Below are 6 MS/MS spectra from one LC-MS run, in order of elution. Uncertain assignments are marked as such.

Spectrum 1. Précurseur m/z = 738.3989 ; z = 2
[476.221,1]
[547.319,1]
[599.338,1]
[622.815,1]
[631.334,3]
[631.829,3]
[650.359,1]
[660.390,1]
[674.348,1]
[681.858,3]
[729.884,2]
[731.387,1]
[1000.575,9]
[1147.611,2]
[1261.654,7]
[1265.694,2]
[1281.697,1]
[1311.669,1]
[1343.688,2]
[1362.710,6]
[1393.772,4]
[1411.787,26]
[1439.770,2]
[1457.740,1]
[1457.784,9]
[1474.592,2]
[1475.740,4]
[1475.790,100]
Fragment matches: {"b4": 476.221, "y5": 547.319, "y11-CH4SO^2": 599.338, "y11-NH3^2": 622.815, "y11^2": 631.334, "y12^2": 681.858, "p-NH3^2": 729.884, "y9": 1000.575, "y10": 1147.611, "y11": 1261.654, "b12-CH4SO": 1265.694, "b12-H2O": 1311.669, "y12": 1362.710, "p": 1475.790}
First choice: ITNM(ox)PN(deam)KLGTNKK 80%; else something unlisted 20%
Observed mass: 1474.783 Da

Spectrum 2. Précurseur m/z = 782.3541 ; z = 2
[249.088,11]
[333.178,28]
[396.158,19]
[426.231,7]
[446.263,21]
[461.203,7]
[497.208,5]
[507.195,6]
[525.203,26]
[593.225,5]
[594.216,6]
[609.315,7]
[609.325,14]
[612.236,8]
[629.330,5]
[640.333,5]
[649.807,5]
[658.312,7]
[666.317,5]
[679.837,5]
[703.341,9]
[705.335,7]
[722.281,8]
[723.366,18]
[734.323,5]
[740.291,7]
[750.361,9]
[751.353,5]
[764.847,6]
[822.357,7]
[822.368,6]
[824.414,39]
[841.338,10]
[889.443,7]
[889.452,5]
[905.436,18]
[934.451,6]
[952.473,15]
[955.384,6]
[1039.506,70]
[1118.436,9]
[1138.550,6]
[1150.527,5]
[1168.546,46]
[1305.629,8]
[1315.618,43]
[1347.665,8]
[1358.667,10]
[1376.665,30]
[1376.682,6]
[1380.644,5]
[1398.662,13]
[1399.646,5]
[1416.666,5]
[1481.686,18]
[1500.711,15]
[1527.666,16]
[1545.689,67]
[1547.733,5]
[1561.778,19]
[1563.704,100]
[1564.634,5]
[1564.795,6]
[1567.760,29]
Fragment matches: {"b2": 249.088, "y3": 333.178, "b3": 396.158, "y4": 446.263, "b4-CH4SO": 461.203, "a4": 497.208, "b4-H2O": 507.195, "b4": 525.203, "b5-H2O": 594.216, "y5": 609.325, "b5": 612.236, "y11-NH3^2": 649.807, "y11^2": 658.312, "b6-H2O": 722.281, "y6": 723.366, "b6": 740.291, "y7": 824.414, "b7": 841.338, "y8": 952.473, "b8": 955.384, "y9": 1039.506, "b9": 1118.436, "y10-H2O": 1150.527, "y10": 1168.546, "y11": 1315.618, "y12-H2O": 1398.662, "y12-NH3": 1399.646, "y12": 1416.666, "p": 1563.704}
First choice: M(ox)TFESQTNYLN(deam)AK 95%
Molecular formula: C67H102N16O25S
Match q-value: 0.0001
Observed mass: 1562.694 Da

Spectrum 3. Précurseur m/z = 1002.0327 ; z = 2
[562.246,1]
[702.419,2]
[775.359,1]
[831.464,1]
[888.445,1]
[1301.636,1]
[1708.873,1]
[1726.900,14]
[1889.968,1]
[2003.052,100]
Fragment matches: {"y5": 562.246, "b6": 702.419, "y7": 775.359, "b7": 831.464, "y8": 888.445, "y12": 1301.636, "y16": 1726.900, "y17": 1889.968, "p": 2003.052}
First choice: IYPTKVEGQVINVEGNDK 90%
Molecular formula: C88H143N23O30
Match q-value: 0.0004
Observed mass: 2002.051 Da

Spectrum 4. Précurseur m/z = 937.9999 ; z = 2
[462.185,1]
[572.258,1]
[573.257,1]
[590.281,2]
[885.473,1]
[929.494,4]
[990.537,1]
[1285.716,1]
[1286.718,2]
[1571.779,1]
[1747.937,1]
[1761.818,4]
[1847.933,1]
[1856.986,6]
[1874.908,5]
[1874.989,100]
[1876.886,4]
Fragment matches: {"b5": 462.185, "b6-NH3": 573.257, "b6": 590.281, "b9": 885.473, "p-NH3^2": 929.494, "y10": 990.537, "y13": 1285.716, "y13 13C": 1286.718, "p": 1874.989}
First choice: ESGSTKPVVGFIAGQ(deam)TAPK 45%; else something unlisted 55%
Observed mass: 1873.985 Da

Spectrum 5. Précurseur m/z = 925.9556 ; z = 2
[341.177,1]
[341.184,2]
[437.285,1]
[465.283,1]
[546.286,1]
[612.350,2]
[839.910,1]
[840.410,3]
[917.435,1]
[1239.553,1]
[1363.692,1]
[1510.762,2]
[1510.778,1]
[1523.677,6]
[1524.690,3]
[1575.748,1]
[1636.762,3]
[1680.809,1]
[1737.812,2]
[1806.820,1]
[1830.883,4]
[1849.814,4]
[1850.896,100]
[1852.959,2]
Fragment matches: {"a4": 437.285, "b4": 465.283, "y5": 546.286, "b5": 612.350, "p-NH3^2": 917.435, "y11": 1239.553, "y13": 1523.677, "y13 13C": 1524.690, "b14": 1575.748, "y14": 1636.762, "y15": 1737.812, "p": 1850.896}
First choice: ITLHFDSTNFEGNVQ(deam)K 80%; else something unlisted 20%
Observed mass: 1849.897 Da

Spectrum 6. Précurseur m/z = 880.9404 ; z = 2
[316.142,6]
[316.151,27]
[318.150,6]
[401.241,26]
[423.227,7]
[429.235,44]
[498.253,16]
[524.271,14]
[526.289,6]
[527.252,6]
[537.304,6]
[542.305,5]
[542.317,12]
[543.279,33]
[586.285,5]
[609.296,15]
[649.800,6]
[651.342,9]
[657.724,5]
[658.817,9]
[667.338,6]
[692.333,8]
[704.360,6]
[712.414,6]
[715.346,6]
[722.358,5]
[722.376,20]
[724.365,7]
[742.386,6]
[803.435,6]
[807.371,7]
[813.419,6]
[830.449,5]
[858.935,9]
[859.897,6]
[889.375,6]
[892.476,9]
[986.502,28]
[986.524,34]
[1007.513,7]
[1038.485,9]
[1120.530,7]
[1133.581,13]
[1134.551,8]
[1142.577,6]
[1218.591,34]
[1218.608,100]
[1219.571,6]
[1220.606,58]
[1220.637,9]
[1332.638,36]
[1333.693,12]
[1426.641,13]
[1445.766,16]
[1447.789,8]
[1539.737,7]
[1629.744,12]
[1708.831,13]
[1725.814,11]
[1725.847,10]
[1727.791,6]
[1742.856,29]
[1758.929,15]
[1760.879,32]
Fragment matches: {"b3": 316.151, "a4": 401.241, "y3": 423.227, "b4": 429.235, "b5": 543.279, "y5": 651.342, "y6-H2O": 704.360, "y6": 722.376, "y8": 892.476, "y9": 1007.513, "y11": 1218.608, "y12": 1332.638, "p": 1760.879}
First choice: SLDINPNN(deam)GLADLFEK 98%
Molecular formula: C77H121N19O28
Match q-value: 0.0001
Observed mass: 1759.866 Da

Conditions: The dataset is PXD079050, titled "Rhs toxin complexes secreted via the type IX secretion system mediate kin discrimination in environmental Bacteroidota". Derived from Chryseobacterium nematophagum. The sample: material: culture supernatant (secreted proteins); genotype: wild type; time: overnight culture; extract: TCA precipitation. Proteolytic enzyme: trypsin. Measurements were performed with timsTOF HT as the instrument.